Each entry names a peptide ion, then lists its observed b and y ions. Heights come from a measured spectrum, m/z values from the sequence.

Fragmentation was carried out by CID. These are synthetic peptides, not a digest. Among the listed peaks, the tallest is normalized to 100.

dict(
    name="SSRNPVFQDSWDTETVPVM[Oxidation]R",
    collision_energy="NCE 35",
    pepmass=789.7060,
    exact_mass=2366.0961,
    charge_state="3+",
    mass_to_charge=[223.111, 259.641, 309.176, 321.172, 322.154, 331.172, 394.706, 421.223, 424.221, 445.215, 474.745, 516.249, 518.276, 532.258, 542.268, 559.765, 617.344, 625.298, 641.337, 652.805, 668.814, 710.318, 718.392, 726.327, 760.842, 825.363, 847.434, 863.891, 875.887, 913.425, 916.464, 925.421, 948.482, 961.951, 973.948, 1018.973, 1023.482, 1031.490, 1063.509, 1097.000, 1097.023, 1118.522, 1140.539, 1249.588, 1304.602, 1336.620, 1419.629, 1451.647, 1520.676, 1579.706, 1649.719],
    RelativeIntensity=[1, 1, 1, 1, 2, 1, 1, 1, 1, 2, 1, 2, 100, 1, 1, 1, 12, 2, 8, 3, 1, 6, 19, 1, 9, 18, 8, 3, 15, 1, 79, 85, 5, 2, 1, 1, 2, 2, 7, 1, 1, 3, 1, 1, 2, 1, 2, 1, 1, 1, 1],
    label=["b(4)²⁺", "y(4)²⁺", "y(5)²⁺", "b(6)²⁺", "y(2)", "b(3)", "b(7)²⁺", "y(3)", "y(7)²⁺", "b(4)", "y(8)²⁺", "b(9)²⁺", "y(4)", "y(9)²⁺", "b(5)", "b(10)²⁺", "y(5)", "y(10)²⁺", "b(6)", "b(11)²⁺", "y(11)²⁺", "b(12)²⁺", "y(6)", "y(12)²⁺", "b(13)²⁺", "b(14)²⁺", "y(7)", "y(14)²⁺", "b(15)²⁺", "y(15)²⁺", "b(8)", "b(16)²⁺", "y(8)", "y(16)²⁺", "b(17)²⁺", "y(17)²⁺", "b(18)²⁺", "b(9)", "y(9)", "b(19)²⁺", "y(18)²⁺", "b(10)", "y(19)²⁺", "y(10)", "b(11)", "y(11)", "b(12)", "y(12)", "b(13)", "y(13)", "b(14)"]
)

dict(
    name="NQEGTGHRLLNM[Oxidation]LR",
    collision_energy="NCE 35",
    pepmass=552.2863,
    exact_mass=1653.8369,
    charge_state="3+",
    mass_to_charge=[175.119, 218.123, 243.109, 275.144, 288.203, 331.686, 372.151, 388.228, 429.173, 435.238, 440.705, 466.279, 497.247, 530.221, 534.808, 549.281, 563.319, 587.242, 610.810, 613.843, 642.354, 662.365, 684.328, 706.875, 724.301, 740.870, 770.904, 880.402, 931.551, 993.486, 1106.570],
    RelativeIntensity=[1, 1, 9, 1, 1, 1, 5, 1, 2, 1, 1, 7, 3, 1, 14, 1, 7, 1, 7, 3, 27, 2, 1, 100, 1, 1, 3, 1, 1, 1, 1],
    label=["y(1)", "y(3)²⁺", "b(2)", "y(4)²⁺", "y(2)", "y(5)²⁺", "b(3)", "y(6)²⁺", "b(4)", "y(3)", "b(8)²⁺", "y(7)²⁺", "b(9)²⁺", "b(5)", "y(8)²⁺", "y(4)", "y(9)²⁺", "b(6)", "b(11)²⁺", "y(10)²⁺", "y(11)²⁺", "y(5)", "b(12)²⁺", "y(12)²⁺", "b(7)", "b(13)²⁺", "y(13)²⁺", "b(8)", "y(7)", "b(9)", "b(10)"]
)

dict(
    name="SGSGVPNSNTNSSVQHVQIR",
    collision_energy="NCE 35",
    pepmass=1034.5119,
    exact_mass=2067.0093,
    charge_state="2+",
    mass_to_charge=[288.203, 388.183, 416.262, 485.235, 515.330, 584.315, 599.278, 634.839, 652.389, 686.310, 691.860, 735.376, 780.448, 792.398, 800.353, 840.924, 879.516, 890.458, 890.914, 901.401, 918.969, 947.456, 962.485, 966.548, 990.996, 1015.444, 1053.580, 1102.476, 1167.623, 1189.508, 1268.671, 1288.576, 1382.714, 1416.635, 1469.745, 1553.694, 1583.788, 1652.762, 1680.841, 1780.821, 1893.905, 1980.985],
    RelativeIntensity=[1, 2, 6, 1, 7, 1, 1, 1, 12, 1, 1, 2, 13, 1, 1, 100, 3, 3, 3, 1, 4, 1, 6, 5, 1, 1, 6, 1, 6, 1, 5, 2, 3, 2, 4, 3, 1, 6, 14, 1, 3, 1],
    label=["y(2)", "b(5)", "y(3)", "b(6)", "y(4)", "y(10)²⁺", "b(7)", "y(11)²⁺", "y(5)", "b(8)", "y(12)²⁺", "y(13)²⁺", "y(6)", "y(14)²⁺", "b(9)", "y(15)²⁺", "y(7)", "y(16)²⁺", "b(18)²⁺", "b(10)", "y(17)²⁺", "b(19)²⁺", "y(18)²⁺", "y(8)", "y(19)²⁺", "b(11)", "y(9)", "b(12)", "y(10)", "b(13)", "y(11)", "b(14)", "y(12)", "b(15)", "y(13)", "b(16)", "y(14)", "b(17)", "y(15)", "b(18)", "b(19)", "y(19)"]
)

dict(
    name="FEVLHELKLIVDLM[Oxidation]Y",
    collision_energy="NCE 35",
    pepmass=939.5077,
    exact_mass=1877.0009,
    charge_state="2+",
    mass_to_charge=[277.118, 329.117, 376.187, 434.732, 442.201, 489.271, 498.779, 555.321, 557.228, 562.325, 611.863, 626.330, 656.296, 661.398, 695.376, 718.911, 751.918, 755.372, 769.380, 775.453, 801.452, 848.971, 865.974, 868.456, 882.464, 996.551, 1010.559, 1109.635, 1123.643, 1222.719, 1252.686, 1321.788, 1389.745, 1436.815, 1502.829, 1549.899, 1601.897, 1696.934],
    RelativeIntensity=[4, 26, 22, 1, 22, 5, 2, 7, 16, 1, 4, 18, 39, 9, 16, 11, 9, 35, 18, 33, 15, 39, 3, 57, 14, 28, 21, 35, 21, 100, 20, 100, 20, 42, 3, 36, 1, 1],
    label=["b(2)", "y(2)", "b(3)", "b(7)²⁺", "y(3)", "b(4)", "b(8)²⁺", "b(9)²⁺", "y(4)", "y(9)²⁺", "b(10)²⁺", "b(5)", "y(5)", "b(11)²⁺", "y(11)²⁺", "b(12)²⁺", "y(12)²⁺", "b(6)", "y(6)", "b(13)²⁺", "y(13)²⁺", "b(14)²⁺", "y(14)²⁺", "b(7)", "y(7)", "b(8)", "y(8)", "b(9)", "y(9)", "b(10)", "y(10)", "b(11)", "y(11)", "b(12)", "y(12)", "b(13)", "y(13)", "b(14)"]
)

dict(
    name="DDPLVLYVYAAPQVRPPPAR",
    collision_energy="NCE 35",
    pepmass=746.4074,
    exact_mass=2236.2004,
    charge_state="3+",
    mass_to_charge=[231.061, 269.161, 328.114, 343.209, 347.211, 440.262, 441.198, 460.775, 509.301, 537.314, 540.266, 544.820, 580.338, 653.350, 661.870, 693.415, 711.404, 792.936, 816.414, 849.478, 850.954, 899.012, 899.480, 915.482, 920.542, 955.554, 996.533, 1004.081, 1017.595, 1032.052, 1061.594, 1078.546, 1088.632, 1149.583, 1159.669, 1220.620, 1317.672, 1445.731, 1544.800],
    RelativeIntensity=[1, 1, 4, 1, 1, 1, 6, 1, 100, 3, 21, 72, 36, 20, 33, 4, 42, 71, 13, 87, 13, 19, 19, 20, 6, 12, 2, 10, 2, 2, 2, 12, 1, 17, 1, 29, 1, 1, 1],
    label=["b(2)", "y(5)²⁺", "b(3)", "y(3)", "y(6)²⁺", "y(4)", "b(4)", "y(8)²⁺", "y(9)²⁺", "y(5)", "b(5)", "y(10)²⁺", "y(11)²⁺", "b(6)", "y(12)²⁺", "y(6)", "y(13)²⁺", "y(14)²⁺", "b(7)", "y(15)²⁺", "b(15)²⁺", "y(16)²⁺", "b(16)²⁺", "b(8)", "y(8)", "y(17)²⁺", "b(18)²⁺", "y(18)²⁺", "y(9)", "b(19)²⁺", "y(19)²⁺", "b(9)", "y(10)", "b(10)", "y(11)", "b(11)", "b(12)", "b(13)", "b(14)"]
)

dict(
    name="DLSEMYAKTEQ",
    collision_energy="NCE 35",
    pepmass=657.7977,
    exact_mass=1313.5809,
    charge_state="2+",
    mass_to_charge=[229.118, 276.119, 288.653, 316.150, 370.185, 377.167, 445.193, 500.226, 505.262, 520.242, 543.742, 576.233, 576.299, 584.763, 600.284, 739.297, 739.362, 810.334, 870.403, 938.429, 999.445, 1039.476, 1086.477, 1168.519, 1199.561],
    RelativeIntensity=[2, 1, 1, 2, 1, 4, 3, 2, 10, 2, 100, 22, 22, 20, 64, 20, 20, 18, 8, 13, 2, 6, 10, 21, 1],
    label=["b(2)", "y(2)", "y(5)²⁺", "b(3)", "y(6)²⁺", "y(3)", "b(4)", "y(8)²⁺", "y(4)", "b(9)²⁺", "y(9)²⁺", "b(5)", "y(5)", "b(10)²⁺", "y(10)²⁺", "b(6)", "y(6)", "b(7)", "y(7)", "b(8)", "y(8)", "b(9)", "y(9)", "b(10)", "y(10)"]
)

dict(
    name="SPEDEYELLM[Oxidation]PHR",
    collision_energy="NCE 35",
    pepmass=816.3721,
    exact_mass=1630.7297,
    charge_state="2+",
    mass_to_charge=[312.178, 314.135, 409.231, 429.162, 456.242, 556.266, 558.204, 602.295, 659.808, 669.350, 721.268, 724.330, 729.316, 772.856, 782.434, 850.310, 911.477, 963.394, 1074.540, 1076.478, 1203.583, 1223.514, 1318.610, 1320.566, 1447.652, 1457.625],
    RelativeIntensity=[3, 4, 100, 17, 1, 74, 19, 5, 7, 56, 10, 16, 3, 9, 42, 19, 36, 23, 28, 39, 12, 43, 8, 4, 4, 12],
    label=["y(2)", "b(3)", "y(3)", "b(4)", "y(7)²⁺", "y(4)", "b(5)", "y(9)²⁺", "y(10)²⁺", "y(5)", "b(6)", "y(11)²⁺", "b(12)²⁺", "y(12)²⁺", "y(6)", "b(7)", "y(7)", "b(8)", "y(8)", "b(9)", "y(9)", "b(10)", "y(10)", "b(11)", "y(11)", "b(12)"]
)

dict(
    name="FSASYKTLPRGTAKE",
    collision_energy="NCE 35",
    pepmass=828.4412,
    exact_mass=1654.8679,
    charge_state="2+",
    mass_to_charge=[235.108, 276.155, 306.145, 347.193, 393.177, 393.195, 436.253, 448.240, 486.777, 498.263, 505.262, 550.825, 556.240, 576.314, 632.356, 655.349, 661.363, 675.872, 684.335, 690.867, 711.391, 754.907, 754.915, 758.416, 785.383, 871.500, 898.467, 972.547, 995.520, 1100.642, 1151.621, 1208.642, 1263.706, 1309.690, 1350.738, 1380.727, 1421.775, 1508.807, 1508.822],
    RelativeIntensity=[1, 1, 1, 1, 2, 2, 1, 1, 1, 1, 3, 4, 4, 1, 6, 1, 3, 11, 6, 3, 14, 100, 100, 64, 12, 27, 18, 71, 1, 31, 5, 1, 9, 1, 4, 5, 1, 1, 1],
    label=["b(2)", "y(2)", "b(3)", "y(3)", "b(4)", "b(7)²⁺", "y(8)²⁺", "y(4)", "y(9)²⁺", "b(9)²⁺", "y(5)", "y(10)²⁺", "b(5)", "b(10)²⁺", "y(11)²⁺", "b(12)²⁺", "y(6)", "y(12)²⁺", "b(6)", "b(13)²⁺", "y(13)²⁺", "y(14)²⁺", "b(14)²⁺", "y(7)", "b(7)", "y(8)", "b(8)", "y(9)", "b(9)", "y(10)", "b(10)", "b(11)", "y(11)", "b(12)", "y(12)", "b(13)", "y(13)", "y(14)", "b(14)"]
)